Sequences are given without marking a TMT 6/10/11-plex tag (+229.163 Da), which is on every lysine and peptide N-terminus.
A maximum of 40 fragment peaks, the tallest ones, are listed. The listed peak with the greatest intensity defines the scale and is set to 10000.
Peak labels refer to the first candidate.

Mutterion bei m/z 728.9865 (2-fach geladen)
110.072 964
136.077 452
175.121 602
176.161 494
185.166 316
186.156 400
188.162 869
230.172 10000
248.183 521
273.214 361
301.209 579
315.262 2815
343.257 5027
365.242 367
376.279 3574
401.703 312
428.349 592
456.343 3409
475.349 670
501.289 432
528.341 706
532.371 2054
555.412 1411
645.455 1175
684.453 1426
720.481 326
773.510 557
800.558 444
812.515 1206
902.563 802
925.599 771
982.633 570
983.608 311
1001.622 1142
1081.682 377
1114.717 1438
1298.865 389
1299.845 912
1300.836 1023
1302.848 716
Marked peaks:
| m/z | ion |
|---|---|
| 376.28 | y1 |
| 475.35 | y2 |
| 532.37 | y3 |
| 645.46 | y4 |
| 773.51 | y5 |
| 902.56 | y6 |
| 1001.62 | y7 |
| 1114.72 | y8 |
| 343.26 | b1 |
| 456.34 | b2 |
| 555.41 | b3 |
| 684.45 | b4 |
| 812.52 | b5 |
| 925.60 | b6 |
| 1081.68 | b8 |
| 315.26 | a1 |
| 428.35 | a2 |
| 230.17 | whole tag |
Peptide candidates:
  IIVEQLGVK, near certain
PTMs: only the fixed ones | Molecular formula: C62[13C]8H123N13[15N]2O17 | Monoisotopic mass: 1455.9430 Da | Precursor error: +10.6 ppm | Intensity explained: 76% | Cleavages seen: 8 of 8 | Observed mass: 1455.958 Da | Stretches of unproven order: none

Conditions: The protease here was trypsin. The spectra were recorded with HCD fragmentation.